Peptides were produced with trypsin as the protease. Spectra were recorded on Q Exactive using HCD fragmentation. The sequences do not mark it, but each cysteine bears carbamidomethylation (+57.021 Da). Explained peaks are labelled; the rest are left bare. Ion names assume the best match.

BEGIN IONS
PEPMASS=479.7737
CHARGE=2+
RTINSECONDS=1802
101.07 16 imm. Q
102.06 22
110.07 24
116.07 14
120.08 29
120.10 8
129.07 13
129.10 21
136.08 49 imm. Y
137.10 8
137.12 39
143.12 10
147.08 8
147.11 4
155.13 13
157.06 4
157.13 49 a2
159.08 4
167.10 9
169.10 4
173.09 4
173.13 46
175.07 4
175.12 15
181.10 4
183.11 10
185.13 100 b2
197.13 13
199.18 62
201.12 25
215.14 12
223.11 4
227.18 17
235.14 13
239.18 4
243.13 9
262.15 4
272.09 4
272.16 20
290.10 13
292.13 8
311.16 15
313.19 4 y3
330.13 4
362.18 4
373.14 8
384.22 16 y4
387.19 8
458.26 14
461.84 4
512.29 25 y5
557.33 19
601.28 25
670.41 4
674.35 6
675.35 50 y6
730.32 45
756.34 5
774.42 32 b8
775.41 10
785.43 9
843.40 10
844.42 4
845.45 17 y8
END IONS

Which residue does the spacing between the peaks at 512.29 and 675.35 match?
The peaks are 163.06 apart, matching tyrosine (Y) with residue mass 163.06.

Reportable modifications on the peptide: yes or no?
Yes, the peptide has a heavy SILAC label on R9.

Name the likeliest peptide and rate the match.
LAVYQAGAR[Label:13C(6)15N(4)] (confident, 99%)

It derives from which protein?
Apolipoprotein E (APOE, P02649, Homo sapiens), residues 177 to 185.

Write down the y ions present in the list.
y3, y4, y5, y6 and y8.

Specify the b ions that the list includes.
b2 and b8.

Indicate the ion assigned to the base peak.
The peak at m/z 185.13 is the ion b2, which here means the first 2 residues (LA), charge 1+.